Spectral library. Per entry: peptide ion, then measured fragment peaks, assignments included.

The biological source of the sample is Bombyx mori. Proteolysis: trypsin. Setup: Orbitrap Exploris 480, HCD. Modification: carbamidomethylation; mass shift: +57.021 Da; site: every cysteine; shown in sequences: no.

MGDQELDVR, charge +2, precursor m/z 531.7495
116.053 3
120.081 4
127.050 5
129.066 4
129.102 16
130.087 12
133.043 5
133.061 12
136.076 12
143.118 4
147.113 14
158.093 4 y1-NH3
161.075 9 a2
173.056 4 int(GD)
173.129 3
175.120 25 y1
181.134 3
185.128 5
187.144 12
189.070 15 b2
197.129 3
204.098 4
215.139 22
223.156 3
244.094 7 int(DQ)
257.160 5 y2-NH3
258.145 3
274.188 100 y2
275.171 6
301.115 5 int(GDQ)
304.097 11 b3
317.183 3
321.123 9
328.225 9
370.108 3
371.200 4
388.255 4
389.215 15 y3
391.704 11
408.192 9
432.154 3 b4
448.246 4
480.281 3
502.300 20 y4
512.276 11
547.794 6
576.307 5
584.818 4
613.335 4 y5-H2O
631.342 29 y5
645.341 6
664.380 8
741.394 3 y6-H2O
742.376 20 y6-NH3
759.401 25 y6
782.402 4
815.380 5
853.410 3
874.427 21 y7
877.405 4
913.443 4 y8-H2O
914.428 7 y8-NH3
931.450 71 y8
941.434 3
Match confidence: 0.99